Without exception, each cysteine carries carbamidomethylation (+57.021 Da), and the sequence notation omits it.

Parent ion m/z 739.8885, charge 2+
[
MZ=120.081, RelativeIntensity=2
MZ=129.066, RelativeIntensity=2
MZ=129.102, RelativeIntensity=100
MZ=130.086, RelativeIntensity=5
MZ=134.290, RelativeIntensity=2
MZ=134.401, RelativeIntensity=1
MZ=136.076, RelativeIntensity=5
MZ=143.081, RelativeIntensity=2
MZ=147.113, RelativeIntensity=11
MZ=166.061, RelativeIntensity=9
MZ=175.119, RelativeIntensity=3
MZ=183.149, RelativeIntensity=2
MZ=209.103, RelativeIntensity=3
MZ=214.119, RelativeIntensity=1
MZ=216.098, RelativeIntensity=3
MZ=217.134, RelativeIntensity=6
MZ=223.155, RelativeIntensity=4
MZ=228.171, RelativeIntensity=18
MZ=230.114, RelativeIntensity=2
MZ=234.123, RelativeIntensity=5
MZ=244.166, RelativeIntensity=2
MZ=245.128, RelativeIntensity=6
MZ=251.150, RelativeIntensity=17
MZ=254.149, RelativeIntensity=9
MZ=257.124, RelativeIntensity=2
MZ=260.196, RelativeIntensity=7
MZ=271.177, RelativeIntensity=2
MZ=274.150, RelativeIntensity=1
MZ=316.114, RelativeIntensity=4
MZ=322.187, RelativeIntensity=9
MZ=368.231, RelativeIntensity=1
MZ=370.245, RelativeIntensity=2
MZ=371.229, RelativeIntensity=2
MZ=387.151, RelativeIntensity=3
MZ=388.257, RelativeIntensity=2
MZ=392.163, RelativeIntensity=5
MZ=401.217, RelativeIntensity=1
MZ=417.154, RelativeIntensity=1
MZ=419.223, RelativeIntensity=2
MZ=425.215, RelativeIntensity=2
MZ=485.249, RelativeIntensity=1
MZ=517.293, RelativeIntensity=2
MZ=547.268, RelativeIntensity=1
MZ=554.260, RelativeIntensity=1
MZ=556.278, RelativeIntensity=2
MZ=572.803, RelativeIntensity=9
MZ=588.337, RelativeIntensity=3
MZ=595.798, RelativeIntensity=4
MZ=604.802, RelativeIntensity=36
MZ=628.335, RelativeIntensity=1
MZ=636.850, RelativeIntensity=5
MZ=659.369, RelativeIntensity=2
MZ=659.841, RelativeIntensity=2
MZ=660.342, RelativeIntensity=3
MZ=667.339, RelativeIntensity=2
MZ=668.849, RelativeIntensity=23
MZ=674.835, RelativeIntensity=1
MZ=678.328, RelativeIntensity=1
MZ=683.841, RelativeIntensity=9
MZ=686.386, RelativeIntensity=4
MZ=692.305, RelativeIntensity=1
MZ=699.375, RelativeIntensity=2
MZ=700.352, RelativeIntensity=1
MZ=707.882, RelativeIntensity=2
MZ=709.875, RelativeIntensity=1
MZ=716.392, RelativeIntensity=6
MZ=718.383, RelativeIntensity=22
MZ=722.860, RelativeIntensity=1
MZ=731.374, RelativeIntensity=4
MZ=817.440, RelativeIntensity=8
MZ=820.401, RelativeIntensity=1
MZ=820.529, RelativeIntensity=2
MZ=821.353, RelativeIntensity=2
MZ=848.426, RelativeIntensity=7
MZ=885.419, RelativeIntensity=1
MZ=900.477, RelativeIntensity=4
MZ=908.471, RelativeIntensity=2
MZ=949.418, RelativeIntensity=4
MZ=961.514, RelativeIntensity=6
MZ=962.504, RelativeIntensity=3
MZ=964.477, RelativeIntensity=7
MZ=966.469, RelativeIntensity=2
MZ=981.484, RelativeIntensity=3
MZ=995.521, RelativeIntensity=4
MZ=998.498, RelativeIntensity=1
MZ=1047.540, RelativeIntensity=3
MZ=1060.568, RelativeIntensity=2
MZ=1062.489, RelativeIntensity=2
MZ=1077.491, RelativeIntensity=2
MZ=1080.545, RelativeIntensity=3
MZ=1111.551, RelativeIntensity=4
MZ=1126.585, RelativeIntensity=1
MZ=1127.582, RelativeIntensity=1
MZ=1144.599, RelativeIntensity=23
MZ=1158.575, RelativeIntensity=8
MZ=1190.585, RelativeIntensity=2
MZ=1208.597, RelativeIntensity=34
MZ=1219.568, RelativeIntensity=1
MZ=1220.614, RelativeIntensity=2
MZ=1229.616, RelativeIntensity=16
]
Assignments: 147.113 y1; 260.196 y2; 388.257 y3; 517.293 y4; 588.337 y5; 659.369 y6; 716.392 y7; 817.440 y8; 964.477 y9; 1111.551 y10; 556.278 y10++; 1208.597 y11; 604.802 y11++; 668.849 y12++; 143.081 b1; 271.177 b2; 368.231 b3; 820.401 b7; 1219.568 b11; 129.102 y1-H2O; 130.086 y1-NH3; 370.245 y3-H2O; 371.229 y3-NH3; 900.477 y9-CH4SO; 1047.540 y10-CH4SO; 547.268 y10-H2O++; 1144.599 y11-CH4SO; 1190.585 y11-H2O; 572.803 y11-CH4SO++; 595.798 y11-H2O++; 636.850 y12-CH4SO++; 659.841 y12-H2O++; 660.342 y12-NH3++; 254.149 b2-NH3; 731.374 precursor-NH3++; 230.114 int TGA; 392.163 int PFM[Oxidation]; 120.081 imm(F)
Peptide call: [Carbamyl]-VKPFM[Oxidation]TGAAEQIK
Reliability: probable, 90%
Competing matches: nothing close
Modified residues: carbamylation on the N-terminus and oxidation on M5
Elemental formula: C65H107N17O20S
Explained intensity: 58%
Cleavages seen: 12 of 12
Observed mass: 1477.762 Da
Residues whose order the peaks leave open: none

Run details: The biological material was derived from Homo sapiens. Experimental condition: strain: SUM159; material: cancer cells; resistance: MZ1-resistant; extract: total proteome. The proteins had been digested by trypsin. The fragments were produced by HCD.